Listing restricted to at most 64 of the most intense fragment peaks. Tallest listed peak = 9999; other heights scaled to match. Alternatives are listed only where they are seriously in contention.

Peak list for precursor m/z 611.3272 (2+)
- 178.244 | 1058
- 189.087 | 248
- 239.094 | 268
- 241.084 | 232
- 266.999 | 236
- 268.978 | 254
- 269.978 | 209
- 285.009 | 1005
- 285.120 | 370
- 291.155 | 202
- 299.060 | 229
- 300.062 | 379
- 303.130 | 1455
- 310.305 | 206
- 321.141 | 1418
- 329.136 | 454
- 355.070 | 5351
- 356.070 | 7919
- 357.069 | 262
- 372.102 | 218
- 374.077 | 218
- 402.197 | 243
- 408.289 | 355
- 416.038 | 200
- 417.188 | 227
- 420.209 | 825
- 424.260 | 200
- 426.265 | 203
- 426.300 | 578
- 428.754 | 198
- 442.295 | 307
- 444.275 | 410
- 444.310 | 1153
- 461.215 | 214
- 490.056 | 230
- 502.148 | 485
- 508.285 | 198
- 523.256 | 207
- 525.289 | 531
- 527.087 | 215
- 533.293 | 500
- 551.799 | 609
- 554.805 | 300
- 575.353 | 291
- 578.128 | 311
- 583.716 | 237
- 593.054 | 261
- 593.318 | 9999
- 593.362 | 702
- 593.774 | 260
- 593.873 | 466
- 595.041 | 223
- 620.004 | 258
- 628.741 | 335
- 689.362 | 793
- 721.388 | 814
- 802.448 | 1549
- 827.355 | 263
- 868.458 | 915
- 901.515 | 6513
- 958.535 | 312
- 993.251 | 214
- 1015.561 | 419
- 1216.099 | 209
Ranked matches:
* (-17.03)-QIHDIVLVGGST (confidence 0.60)
* (-17.03)-QIHDLVLVGGST (confidence 0.35)
These differ only by I and L, which have the same mass.
Precursor neutral mass: 1220.640 Da
Ion assignments under the best match:
- y2-18, 189.09
- y4-18, 303.13
- y4, 321.14
- y5-18, 402.20
- y5, 420.21
- b10^2, 508.29
- y6, 533.29
- b11^2, 551.80
- b6, 689.36
- b7, 802.45
- b8, 901.52
- b9, 958.54
- b10, 1015.56

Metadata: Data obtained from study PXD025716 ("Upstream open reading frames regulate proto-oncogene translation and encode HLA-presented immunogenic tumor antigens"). Derived from Homo sapiens. Recorded for this sample: material: CD34-enriched hematopoietic progenitor cells from mobilized blood; clinical group: benign (no hematological malignancy); extract: HLA class I peptides (W6/32 immunoaffinity); method: nano-LC-MS/MS, Orbitrap Fusion Lumos, CID, positive. The spectra come from peptides that were not subjected to protease digestion. How were the ions fragmented? By CID.